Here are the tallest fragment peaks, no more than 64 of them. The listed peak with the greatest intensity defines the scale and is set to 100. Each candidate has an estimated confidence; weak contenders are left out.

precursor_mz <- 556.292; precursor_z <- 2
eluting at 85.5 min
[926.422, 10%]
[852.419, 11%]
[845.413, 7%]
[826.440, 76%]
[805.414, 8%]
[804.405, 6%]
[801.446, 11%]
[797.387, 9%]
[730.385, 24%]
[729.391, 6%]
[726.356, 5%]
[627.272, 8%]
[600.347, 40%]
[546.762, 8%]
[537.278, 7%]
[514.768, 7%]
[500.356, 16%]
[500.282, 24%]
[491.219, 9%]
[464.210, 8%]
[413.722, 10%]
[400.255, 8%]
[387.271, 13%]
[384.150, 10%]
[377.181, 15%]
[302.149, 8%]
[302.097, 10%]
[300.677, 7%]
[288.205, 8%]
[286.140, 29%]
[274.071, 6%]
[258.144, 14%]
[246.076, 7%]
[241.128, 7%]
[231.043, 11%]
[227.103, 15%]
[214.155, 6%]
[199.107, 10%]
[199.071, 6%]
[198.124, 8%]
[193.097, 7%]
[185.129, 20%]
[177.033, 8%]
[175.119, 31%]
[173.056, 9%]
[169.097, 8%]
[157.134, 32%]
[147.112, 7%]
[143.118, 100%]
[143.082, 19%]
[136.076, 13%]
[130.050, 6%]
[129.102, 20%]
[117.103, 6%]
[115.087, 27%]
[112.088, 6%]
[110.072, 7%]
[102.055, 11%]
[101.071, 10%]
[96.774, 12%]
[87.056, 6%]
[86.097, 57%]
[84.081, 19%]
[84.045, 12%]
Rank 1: [+57.0215]-IDPEPSLQR, 40% / ID[+57.0215]PEPSLQR, 10%
Localization is not certain.
Peak annotations, taking the likeliest candidate: 175.119 [y1] | 600.347 [y5] | 300.677 [y5 2+] | 729.391 [y6] | 826.440 [y7] | 413.722 [y7 2+] | 286.140 [b2] | 143.118 [a1] | 258.144 [a2] | 84.045 [imm. E-H2O] | 86.097 [imm. L/I] | 101.071 [imm. Q] | 102.055 [imm. E] | 112.088 [imm. R-NH3]

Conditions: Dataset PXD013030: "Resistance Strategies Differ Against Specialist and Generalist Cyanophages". Conditions of this sample: organism: Synechococcus; treatment: cyanophage infection. Peptides were generated by digestion with trypsin. Measured on Q Exactive (HCD).